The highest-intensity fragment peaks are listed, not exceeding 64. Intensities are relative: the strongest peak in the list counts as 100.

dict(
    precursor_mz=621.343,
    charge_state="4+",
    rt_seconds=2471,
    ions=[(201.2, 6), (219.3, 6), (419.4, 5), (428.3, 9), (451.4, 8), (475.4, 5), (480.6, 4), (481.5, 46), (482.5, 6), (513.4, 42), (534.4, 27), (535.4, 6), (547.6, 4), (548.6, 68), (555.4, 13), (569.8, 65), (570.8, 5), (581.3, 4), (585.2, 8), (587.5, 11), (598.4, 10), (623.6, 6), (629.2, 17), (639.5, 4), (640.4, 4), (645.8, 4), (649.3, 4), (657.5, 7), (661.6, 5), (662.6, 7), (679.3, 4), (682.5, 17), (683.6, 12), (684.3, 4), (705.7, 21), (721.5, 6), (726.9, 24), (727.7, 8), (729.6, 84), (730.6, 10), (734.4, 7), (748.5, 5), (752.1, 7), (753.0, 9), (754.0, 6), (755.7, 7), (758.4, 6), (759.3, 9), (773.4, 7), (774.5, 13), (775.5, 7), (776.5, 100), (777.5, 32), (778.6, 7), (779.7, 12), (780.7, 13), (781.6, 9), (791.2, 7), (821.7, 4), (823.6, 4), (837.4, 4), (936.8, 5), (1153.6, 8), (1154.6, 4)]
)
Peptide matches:
1. (itraq8)-GGELDISLRPDGRVDM(ox)K(itraq8) (confidence 99%)
Share of listed intensity explained: 49%
Bond coverage: 7 of 16
Residues the ladder does not order: G1-G2, I6-D11, G12-D15
What each peak is:
y1	451.4
y2	598.4
y6^2+	513.4
y12^3+	569.8
b2	419.4
b3	548.6
b4	661.6
b5	776.5
b11^2+	729.6
b15^3+	629.2
y2-NH3	581.3
b5 isotope	777.5

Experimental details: Sampled organism(s): Rattus rattus. The proteins underwent trypsin digestion. Fragment spectra were generated by CID and measured on LTQ Orbitrap Velos. MS2 resolution: low (0.5 m/z tolerance).